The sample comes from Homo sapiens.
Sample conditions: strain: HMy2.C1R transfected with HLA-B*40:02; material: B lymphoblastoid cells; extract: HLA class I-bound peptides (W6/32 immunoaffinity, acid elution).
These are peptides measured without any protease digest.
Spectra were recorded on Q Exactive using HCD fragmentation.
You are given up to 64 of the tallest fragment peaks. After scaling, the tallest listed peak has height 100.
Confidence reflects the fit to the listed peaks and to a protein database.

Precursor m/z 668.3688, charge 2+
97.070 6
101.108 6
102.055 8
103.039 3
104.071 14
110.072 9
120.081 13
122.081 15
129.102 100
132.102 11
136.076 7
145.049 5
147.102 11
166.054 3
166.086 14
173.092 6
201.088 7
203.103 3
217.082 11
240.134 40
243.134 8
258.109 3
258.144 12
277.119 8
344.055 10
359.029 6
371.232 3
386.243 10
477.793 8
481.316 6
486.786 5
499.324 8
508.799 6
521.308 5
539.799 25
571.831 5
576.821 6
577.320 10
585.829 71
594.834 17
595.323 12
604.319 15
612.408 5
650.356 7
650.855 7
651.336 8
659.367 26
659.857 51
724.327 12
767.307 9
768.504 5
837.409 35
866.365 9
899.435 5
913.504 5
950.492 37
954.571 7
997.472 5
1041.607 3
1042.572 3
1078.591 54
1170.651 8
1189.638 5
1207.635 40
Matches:
* KEKLIRGESEF - very strong
Mods: none | Calculated monoisotopic mass: 1334.7194 Da | Error: +2.7 ppm | Bond coverage: 9 of 10 | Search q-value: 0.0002 | Protein match: Mitotic checkpoint serine/threonine-protein kinase BUB1 (BUB1, O43683) | Protein positions: 239-249 | Taxon: Homo sapiens | Order not shown by the fragments: G7-E8
Labelled peaks:
101.108 a1
102.055 imm(E)
120.081 imm(F)
166.086 y1
217.082 internal ES
240.134 b2-18
258.144 b2
277.119 y2-18
371.232 internal EKL
386.243 b3
477.793 b8^2
481.316 b4-18
499.324 b4
521.308 b9^2
539.799 y9^2
576.821 b10-18^2
577.320 b10-17^2
585.829 b10^2
604.319 y10^2
612.408 b5
659.367 prec-18^2
659.857 prec-17^2
724.327 y6
768.504 b6
837.409 y7
950.492 y8
954.571 b8
1041.607 b9
1078.591 y9
1170.651 b10
1207.635 y10